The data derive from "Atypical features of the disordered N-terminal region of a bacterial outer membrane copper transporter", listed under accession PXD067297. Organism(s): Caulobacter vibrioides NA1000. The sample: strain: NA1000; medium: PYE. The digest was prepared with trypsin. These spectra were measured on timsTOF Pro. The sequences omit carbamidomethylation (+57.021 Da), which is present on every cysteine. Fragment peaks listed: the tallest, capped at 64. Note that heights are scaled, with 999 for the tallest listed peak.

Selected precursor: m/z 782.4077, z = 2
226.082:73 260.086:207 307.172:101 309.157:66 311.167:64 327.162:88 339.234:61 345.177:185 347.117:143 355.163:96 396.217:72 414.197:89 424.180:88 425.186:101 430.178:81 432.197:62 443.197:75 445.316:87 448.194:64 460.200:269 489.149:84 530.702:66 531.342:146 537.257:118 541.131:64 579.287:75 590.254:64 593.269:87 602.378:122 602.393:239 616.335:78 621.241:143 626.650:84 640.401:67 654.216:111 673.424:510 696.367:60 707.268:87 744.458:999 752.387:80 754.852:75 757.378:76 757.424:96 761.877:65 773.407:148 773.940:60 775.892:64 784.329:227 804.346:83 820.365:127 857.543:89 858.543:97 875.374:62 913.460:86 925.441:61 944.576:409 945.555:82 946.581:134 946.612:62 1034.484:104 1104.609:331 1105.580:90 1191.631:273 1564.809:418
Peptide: GDSLSCSIAAASILAK
Estimated probability: 0.99
Modified residues: only the fixed ones; Chemical formula: C65H114N18O24S; Mass error: +2.2 ppm; Explained intensity: 46%; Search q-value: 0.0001; Taxon: Caulobacter vibrioides
Interpreted peaks: 531.342 y5 | 602.393 y6 +A | 673.424 y7 +A | 744.458 y8 +A | 857.543 y9 +I | 944.576 y10 +S | 1104.609 y11 +C | 1191.631 y12 +S | 260.086 b3 +GDS | 460.200 b5 +LS | 707.268 b7 +CS | 820.365 b8 +I | 355.163 b4-H2O | 773.407 prec-H2O^2 | 858.543 y9 M+1